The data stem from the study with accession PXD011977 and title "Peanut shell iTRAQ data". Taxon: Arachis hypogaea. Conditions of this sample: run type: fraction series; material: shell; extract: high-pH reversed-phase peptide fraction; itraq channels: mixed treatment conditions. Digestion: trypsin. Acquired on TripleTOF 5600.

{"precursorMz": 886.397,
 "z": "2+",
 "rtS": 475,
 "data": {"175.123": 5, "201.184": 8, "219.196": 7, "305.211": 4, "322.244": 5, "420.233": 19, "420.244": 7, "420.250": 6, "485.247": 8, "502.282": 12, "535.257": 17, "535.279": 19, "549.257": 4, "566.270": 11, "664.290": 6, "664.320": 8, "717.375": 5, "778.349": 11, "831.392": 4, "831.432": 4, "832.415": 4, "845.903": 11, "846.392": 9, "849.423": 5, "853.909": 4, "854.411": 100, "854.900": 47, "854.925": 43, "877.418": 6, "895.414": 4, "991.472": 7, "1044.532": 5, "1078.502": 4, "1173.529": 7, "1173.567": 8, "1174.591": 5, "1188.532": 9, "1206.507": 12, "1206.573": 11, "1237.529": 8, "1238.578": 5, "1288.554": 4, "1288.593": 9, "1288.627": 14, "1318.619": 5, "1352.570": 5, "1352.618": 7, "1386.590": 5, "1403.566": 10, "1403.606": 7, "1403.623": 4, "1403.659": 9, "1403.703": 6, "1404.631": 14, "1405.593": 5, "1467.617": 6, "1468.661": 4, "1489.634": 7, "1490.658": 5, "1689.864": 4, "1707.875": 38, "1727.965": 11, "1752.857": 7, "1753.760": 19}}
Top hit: (itraq8)-DDENVNSQPFM(ox)R (99%)
Bond coverage: 9 of 11; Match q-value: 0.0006; Measured neutral mass: 1770.779 Da
Peak labels:
mz,ion
175.123,y1
420.244,b1
502.282,y4-CH4SO
535.257,b2
549.257,y4-NH3
566.270,y4
664.320,b3
717.375,y6-CH4SO
778.349,b4
877.418,b5
895.414,y7
991.472,b6
1044.532,y9-CH4SO
1078.502,b7
1173.567,y10-CH4SO
1188.532,b8-H2O
1206.573,b8
1288.593,y11-CH4SO
1352.570,y11